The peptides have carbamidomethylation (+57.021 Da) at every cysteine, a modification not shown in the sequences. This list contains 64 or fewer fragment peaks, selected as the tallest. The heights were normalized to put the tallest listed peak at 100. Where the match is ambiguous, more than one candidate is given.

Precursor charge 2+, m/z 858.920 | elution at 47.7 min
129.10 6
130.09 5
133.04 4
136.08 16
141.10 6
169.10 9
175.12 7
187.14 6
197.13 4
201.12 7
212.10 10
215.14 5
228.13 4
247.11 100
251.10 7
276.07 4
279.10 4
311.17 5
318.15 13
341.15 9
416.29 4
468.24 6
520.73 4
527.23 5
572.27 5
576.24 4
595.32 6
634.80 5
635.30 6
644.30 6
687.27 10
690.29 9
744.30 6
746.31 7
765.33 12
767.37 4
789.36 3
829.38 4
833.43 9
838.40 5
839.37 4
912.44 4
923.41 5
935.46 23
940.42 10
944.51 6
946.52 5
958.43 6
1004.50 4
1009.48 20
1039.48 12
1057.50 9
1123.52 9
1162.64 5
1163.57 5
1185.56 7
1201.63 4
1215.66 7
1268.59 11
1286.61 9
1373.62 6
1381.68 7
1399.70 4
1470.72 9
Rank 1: EYEHQGITVQTIAPM 99%
Molecular formula: C75H117N19O25S; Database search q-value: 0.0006; Neutral mass: 1715.825 Da; Peptide ends: one end was not made by the enzyme
Peak labels: y(2) (247.11); y(3) (318.15); b(5) (687.27); b(6) (744.30); b(8) (958.43); b(9) (1057.50); b(10) (1185.56); b(11) (1286.61); b(12) (1399.70); b(13) (1470.72); b(7)-H2O (839.37); b(8)-H2O (940.42); b(11)-H2O (1268.59); b(11)-H2O++ (634.80); b(12)-H2O (1381.68); internal-AP-CO (141.10); internal-AP (169.10); internal-IT-CO (187.14); internal-IT-H2O (197.13); internal-TV (201.12); internal-IT (215.14); internal-VQ (228.13); immonium Y (136.08); b(11)-H2O++ 13C (635.30)

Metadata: The proteins had been digested by trypsin. Fragmentation type: HCD.